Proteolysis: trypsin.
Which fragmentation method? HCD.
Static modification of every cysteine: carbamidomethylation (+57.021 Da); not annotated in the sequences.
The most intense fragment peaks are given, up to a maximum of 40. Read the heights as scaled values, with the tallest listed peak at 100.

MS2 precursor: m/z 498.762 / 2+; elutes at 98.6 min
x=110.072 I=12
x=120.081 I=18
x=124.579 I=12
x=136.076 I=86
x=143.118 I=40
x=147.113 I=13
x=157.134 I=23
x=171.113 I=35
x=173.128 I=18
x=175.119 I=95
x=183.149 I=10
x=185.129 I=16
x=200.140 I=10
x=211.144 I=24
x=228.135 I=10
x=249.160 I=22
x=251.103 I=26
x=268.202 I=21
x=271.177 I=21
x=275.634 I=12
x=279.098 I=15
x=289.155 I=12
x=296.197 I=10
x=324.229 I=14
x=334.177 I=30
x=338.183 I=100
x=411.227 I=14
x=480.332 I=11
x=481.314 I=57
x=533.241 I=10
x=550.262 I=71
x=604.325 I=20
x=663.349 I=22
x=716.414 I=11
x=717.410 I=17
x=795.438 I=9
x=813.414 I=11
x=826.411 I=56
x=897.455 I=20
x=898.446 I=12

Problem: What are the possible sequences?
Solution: VAYLPDYR
Confidence: confident

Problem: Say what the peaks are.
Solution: 175.12 = y1; 338.18 = y2; 550.26 = y4; 275.63 = y4²⁺; 663.35 = y5; 826.41 = y6; 897.46 = y7; 171.11 = b2; 334.18 = b3; 533.24 = y4-NH3; 143.12 = a2; 183.15 = LP-CO internal; 211.14 = LP internal; 251.10 = DY-CO internal; 279.10 = DY internal; 136.08 = immonium Y

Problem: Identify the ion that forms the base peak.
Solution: The ion at m/z 338.183 is y2, corresponding to the last 2 residues (YR), charge 1+.

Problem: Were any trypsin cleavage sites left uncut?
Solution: None were missed.

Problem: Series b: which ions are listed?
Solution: b2 and b3.